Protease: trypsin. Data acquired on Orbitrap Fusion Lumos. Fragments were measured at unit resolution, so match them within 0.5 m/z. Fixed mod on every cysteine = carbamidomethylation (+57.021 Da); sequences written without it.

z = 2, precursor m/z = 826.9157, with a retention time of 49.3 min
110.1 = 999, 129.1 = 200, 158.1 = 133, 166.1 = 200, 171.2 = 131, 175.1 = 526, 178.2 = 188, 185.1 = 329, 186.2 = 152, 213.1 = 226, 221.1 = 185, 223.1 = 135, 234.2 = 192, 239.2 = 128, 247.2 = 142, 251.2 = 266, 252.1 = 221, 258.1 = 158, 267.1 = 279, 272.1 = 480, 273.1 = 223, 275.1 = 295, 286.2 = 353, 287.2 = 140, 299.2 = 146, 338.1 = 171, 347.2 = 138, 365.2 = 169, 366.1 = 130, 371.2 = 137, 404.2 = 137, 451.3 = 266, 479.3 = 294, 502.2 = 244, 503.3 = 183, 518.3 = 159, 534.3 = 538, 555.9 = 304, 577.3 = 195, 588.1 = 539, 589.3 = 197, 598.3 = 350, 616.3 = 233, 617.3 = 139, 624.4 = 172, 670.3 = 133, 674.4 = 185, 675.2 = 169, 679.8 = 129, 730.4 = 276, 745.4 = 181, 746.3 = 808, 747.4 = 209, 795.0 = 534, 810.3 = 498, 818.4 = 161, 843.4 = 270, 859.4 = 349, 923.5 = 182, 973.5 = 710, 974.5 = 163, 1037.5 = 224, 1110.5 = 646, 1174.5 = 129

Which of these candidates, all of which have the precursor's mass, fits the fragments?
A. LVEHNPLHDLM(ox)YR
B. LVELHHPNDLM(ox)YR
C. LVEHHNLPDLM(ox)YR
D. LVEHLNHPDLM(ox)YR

Option: C; peptide: LVEHHNLPDLM(ox)YR.

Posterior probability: 0.99
Fragment matches:
175.1 → y1 +R
338.1 → y2 +Y
598.3 → y4 +LM(ox)
810.3 → y6 +PD
1037.5 → y8 +NL
1174.5 → y9 +H
588.1 → y9^2
213.1 → b2 +LV
479.3 → b4 +EH
616.3 → b5 +H
730.4 → b6 +N
843.4 → b7 +L
158.1 → y1-17
185.1 → a2
451.3 → a4
923.5 → y7 or b8-17
110.1 → H immonium